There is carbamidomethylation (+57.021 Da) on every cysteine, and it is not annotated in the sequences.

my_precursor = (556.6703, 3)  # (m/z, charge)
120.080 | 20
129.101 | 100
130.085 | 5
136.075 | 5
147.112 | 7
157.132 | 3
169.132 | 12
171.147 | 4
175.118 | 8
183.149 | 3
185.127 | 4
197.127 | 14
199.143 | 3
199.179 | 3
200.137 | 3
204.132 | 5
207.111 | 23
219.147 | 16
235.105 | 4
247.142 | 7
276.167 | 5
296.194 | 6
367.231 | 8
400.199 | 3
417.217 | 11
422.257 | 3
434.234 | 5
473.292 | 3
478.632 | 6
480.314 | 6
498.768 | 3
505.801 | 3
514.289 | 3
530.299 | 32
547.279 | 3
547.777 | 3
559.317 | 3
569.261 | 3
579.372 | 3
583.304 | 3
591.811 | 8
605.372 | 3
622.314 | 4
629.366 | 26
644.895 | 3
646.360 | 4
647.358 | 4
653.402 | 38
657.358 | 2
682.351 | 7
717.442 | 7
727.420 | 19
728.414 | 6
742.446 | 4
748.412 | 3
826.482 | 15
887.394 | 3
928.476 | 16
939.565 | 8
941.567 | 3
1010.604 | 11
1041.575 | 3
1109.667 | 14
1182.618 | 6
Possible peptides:
1) SFKPVVALVGRPNVGK | 0.99
Mods: none
Chemical formula: C77H130N22O19
Calculated monoisotopic mass: 1666.9883 Da
Error: +0.5 ppm
Explained intensity: 55%
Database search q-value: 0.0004
Observed mass: 1666.989 Da
Residues whose order the peaks leave open: S1-F2, P4-V5, G10-R11, P12-V14
Fragment annotation: 129.101 y1-H2O, 653.402 y13²⁺, 207.111 a2, 120.080 imm F, 727.420 y7, 826.482 y8, 1109.667 y11, 1010.604 y10, 939.565 y9, 367.231 int. PVVA, 147.112 y1, 717.442 y14²⁺, 478.632 y14³⁺, 296.194 int. PVV, 480.314 int. PVVAL, 204.132 y2, 130.085 y1-NH3, 235.105 b2, 559.317 b5, 514.289 y5, 941.567 b9, 505.801 y10²⁺, 644.895 y13-NH3²⁺

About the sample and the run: The protein sample was treated with trypsin for digestion. MS2 spectra: HCD, acquired on Orbitrap Exploris 480.